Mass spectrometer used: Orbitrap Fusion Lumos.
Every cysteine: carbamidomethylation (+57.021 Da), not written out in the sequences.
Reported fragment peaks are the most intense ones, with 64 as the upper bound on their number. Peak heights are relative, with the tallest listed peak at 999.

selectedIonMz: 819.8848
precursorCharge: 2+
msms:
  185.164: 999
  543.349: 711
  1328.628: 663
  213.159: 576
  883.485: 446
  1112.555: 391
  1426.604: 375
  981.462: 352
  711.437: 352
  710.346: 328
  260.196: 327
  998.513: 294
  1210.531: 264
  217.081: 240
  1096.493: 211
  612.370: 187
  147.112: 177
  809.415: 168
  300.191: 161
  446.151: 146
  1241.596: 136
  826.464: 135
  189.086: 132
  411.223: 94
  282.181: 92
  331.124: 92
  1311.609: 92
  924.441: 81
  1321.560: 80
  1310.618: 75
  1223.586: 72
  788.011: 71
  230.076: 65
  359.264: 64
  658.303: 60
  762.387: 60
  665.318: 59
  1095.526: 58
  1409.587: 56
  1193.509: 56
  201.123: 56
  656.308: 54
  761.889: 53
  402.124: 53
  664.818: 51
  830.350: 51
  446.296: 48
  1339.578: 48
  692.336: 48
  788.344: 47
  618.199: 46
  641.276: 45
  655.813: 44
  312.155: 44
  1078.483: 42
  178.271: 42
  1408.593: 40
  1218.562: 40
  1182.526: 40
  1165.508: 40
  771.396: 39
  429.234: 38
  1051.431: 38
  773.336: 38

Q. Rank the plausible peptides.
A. VLSENDGDVS[Phospho]PSVLK
Confidence: 99%
Other possibilities: n/a

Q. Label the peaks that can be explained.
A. y(1) 147.112, y(2) 260.196, y(3) 359.264, y(4) 446.296, y(5) 543.349, y(6) 710.346, y(7) 809.415, y(8) 924.441, y(9) 981.462, y(10) 1096.493, y(11) 1210.531, y(12) 1339.578, y(13) 1426.604, b(2) 213.159, b(3) 300.191, b(4) 429.234, b(6) 658.303, b(8) 830.350, y(6)-H3PO4 612.370, y(6)-H2O 692.336, y(7)-H3PO4 711.437, y(8)-H3PO4 826.464, y(9)-H3PO4 883.485, y(10)-H3PO4 998.513, y(10)-H2O 1078.483, y(11)-H3PO4 1112.555, y(12)-H3PO4 1241.596, y(12)-H2O 1321.560, y(13)-H3PO4 1328.628, y(13)-H2O 1408.593, y(13)-NH3 1409.587, y(13)-H3PO4²⁺ 664.818, b(3)-H2O 282.181, b(4)-H2O 411.223, b(6)-NH3 641.276, b(12)-H3PO4 1182.526, a(2) 185.164, int SE-CO 189.086, int LS 201.123, int SE 217.081, int ND 230.076, int SEN 331.124, int NDGD 402.124, int SEND 446.151, y(13)-H3PO4²⁺ iso1 665.318

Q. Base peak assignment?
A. m/z: 185.164 | Ion: a(2) | Description: the first 2 residues (VL), charge 1+, minus CO

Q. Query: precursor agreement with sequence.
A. The theoretical value, m/z 819.8848, yields a relative error of +0.1 ppm.